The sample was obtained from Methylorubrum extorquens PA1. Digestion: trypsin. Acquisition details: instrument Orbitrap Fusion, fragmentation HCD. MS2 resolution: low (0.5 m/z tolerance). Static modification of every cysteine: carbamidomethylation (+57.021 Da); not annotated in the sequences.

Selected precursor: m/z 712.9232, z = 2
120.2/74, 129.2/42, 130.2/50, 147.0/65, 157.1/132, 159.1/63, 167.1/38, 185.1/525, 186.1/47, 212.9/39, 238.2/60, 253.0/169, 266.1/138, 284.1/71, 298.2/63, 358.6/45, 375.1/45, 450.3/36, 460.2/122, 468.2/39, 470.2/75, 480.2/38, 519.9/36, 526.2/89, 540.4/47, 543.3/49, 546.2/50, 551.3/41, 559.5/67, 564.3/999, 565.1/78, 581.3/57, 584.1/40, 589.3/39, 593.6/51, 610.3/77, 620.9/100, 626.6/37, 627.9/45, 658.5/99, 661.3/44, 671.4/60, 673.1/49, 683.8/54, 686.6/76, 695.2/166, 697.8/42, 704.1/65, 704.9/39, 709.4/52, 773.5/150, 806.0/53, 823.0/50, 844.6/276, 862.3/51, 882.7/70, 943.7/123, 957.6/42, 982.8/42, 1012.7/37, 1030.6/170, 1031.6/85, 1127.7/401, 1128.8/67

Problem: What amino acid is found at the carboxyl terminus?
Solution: K, that is, lysine.

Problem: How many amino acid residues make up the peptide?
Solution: It has 14 residues.

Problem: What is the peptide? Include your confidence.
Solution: LALPSVADVIEAVK
Assignment confidence: 0.99
Also possible: -

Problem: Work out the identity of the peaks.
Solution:
  559.5 y5
  658.5 y6
  773.5 y7
  844.6 y8
  943.7 y9
  1030.6 y10
  1127.7 y11
  564.3 y11++
  620.9 y12++
  185.1 b2
  298.2 b3
  129.2 y1-H2O
  130.2 y1-NH3
  1012.7 y10-H2O
  157.1 a2
  704.1 prec-H2O++
  1031.6 y10 isotope
  1128.8 y11 isotope

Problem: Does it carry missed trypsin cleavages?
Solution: No missed cleavages.

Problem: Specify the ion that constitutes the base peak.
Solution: The ion observed at m/z 564.3 is y11++. It represents the last 11 residues (PSVADVIEAVK), charge 2+.